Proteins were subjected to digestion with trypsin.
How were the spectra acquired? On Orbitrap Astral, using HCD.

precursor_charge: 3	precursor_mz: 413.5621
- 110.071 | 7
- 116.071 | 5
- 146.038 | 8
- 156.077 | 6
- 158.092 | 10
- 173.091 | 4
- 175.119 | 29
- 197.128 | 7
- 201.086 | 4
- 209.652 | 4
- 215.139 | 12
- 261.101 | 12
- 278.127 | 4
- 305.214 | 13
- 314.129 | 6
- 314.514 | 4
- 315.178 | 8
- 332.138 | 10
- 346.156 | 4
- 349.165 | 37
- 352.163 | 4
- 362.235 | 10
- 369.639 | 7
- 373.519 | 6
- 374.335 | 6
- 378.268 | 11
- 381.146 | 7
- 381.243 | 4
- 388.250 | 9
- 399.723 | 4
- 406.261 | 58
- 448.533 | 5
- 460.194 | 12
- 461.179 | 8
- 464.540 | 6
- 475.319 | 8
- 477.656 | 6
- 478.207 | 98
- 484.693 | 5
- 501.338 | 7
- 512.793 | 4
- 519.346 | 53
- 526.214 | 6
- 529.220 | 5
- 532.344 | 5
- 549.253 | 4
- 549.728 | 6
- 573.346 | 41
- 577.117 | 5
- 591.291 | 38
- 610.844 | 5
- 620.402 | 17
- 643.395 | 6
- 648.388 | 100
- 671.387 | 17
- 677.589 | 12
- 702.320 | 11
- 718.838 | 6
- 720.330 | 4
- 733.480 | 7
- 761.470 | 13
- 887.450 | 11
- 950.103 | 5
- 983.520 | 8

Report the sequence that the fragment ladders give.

With a charge of 3+, the precursor at m/z 413.5621 amounts to 1237.664 Da as a neutral molecule.

Series: y; read from: C-terminus; start: water plus a proton (19.018):
y1 175.119: +156.101 = R
y2 278.127: +103.008 = C
y3 349.165: +71.038 = A
y4 478.207: +129.042 = E
y5 591.291: +113.084 = L/I
y6 720.330: +129.039 = E
Subtracting the last y ion from MH+: 518.34 = maybe L/I + T, after taking off the terminal +304.21; order not shown

Starting from a proton (1.007), the b series reads from the N-terminus:
b1 406.261: +405.254 = T with the terminal +304.21
b2 519.346: +113.085 = L/I
b3 648.388: +129.042 = E
b4 761.470: +113.082 = L/I

With a calculated mass of 1237.666 Da, (tmtpro)-TLEIEACR is the matched peptide. Telling L from I takes more than these masses.

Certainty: 99%
Ion assignments: y1-17 158.092, int EA-28 173.091, y1 175.119, int EA 201.086, y2-17 261.101, y2 278.127, cleaved tag 305.214, y3-17 332.138, y3 349.165, a1 378.268, b1 406.261, y4-18 460.194, y4-17 461.179, y4 478.207, b2-18 501.338, b2 519.346, y5 591.291, b3 648.388, y6-18 702.320, y6 720.330, a4 733.480, b4 761.470